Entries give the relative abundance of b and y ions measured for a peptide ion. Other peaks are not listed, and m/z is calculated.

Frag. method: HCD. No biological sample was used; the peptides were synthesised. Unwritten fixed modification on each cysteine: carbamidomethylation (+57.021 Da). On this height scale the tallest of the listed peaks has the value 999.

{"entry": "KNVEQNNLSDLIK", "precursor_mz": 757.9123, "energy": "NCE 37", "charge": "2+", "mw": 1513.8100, "mzs": [147.11,260.20,342.21,373.28,414.20,470.75,471.26,488.31,575.34,599.31,688.42,713.36,802.47,827.40,916.51,940.48,1027.52,1044.57,1142.54,1173.61,1255.63,1272.68,1368.71,1386.72], "intensities": [999,645,284,257,253,135,207,201,457,134,157,119,188,325,249,113,260,155,650,273,234,141,49,143], "label": ["y1","y2","b3","y3","b7^2+","b8^2+","b4","y4","y5","b5","y6","b6","y7","b7","y8","b8","b9","y9","b10","y10","b11","y11","b12","y12"]}

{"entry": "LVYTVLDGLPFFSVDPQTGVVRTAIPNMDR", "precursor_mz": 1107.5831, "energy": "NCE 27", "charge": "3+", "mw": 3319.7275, "mzs": [175.12,213.16,376.22,477.27,576.34,632.28,689.42,827.94,861.47,885.45,974.56,978.50,1052.04,1174.10,1230.64,1259.15,1316.66,1373.21,1422.74,1473.26], "intensities": [93,95,37,107,67,33,38,567,73,73,62,90,62,999,65,207,157,278,74,41], "label": ["y1","b2","b3","b4","b5","y5","b6","y15^2+","b8","y16^2+","b9","y18^2+","y19^2+","y21^2+","y22^2+","y23^2+","y24^2+","y25^2+","y26^2+","y27^2+"]}

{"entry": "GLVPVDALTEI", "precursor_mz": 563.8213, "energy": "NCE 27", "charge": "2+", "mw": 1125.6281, "mzs": [132.10,171.11,270.18,362.19,765.45,857.46], "intensities": [704,950,948,474,272,999], "label": ["y1","b2","b3","y3","b8","y8"]}

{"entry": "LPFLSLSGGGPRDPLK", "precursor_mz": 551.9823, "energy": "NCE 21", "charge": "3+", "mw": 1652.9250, "mzs": [147.11,211.14,357.25,358.21,448.75,471.30,492.27,548.81,592.33,648.87,649.35,671.41,697.88,722.40,754.42,770.93], "intensities": [83,187,604,91,16,46,22,69,282,221,999,22,25,573,151,389], "label": ["y1","b2","y3","b3","y9^2+","b4","y10^2+","y11^2+","y12^2+","y13^2+","b13^2+","b6","b14^2+","y14^2+","b15^2+","y15^2+"]}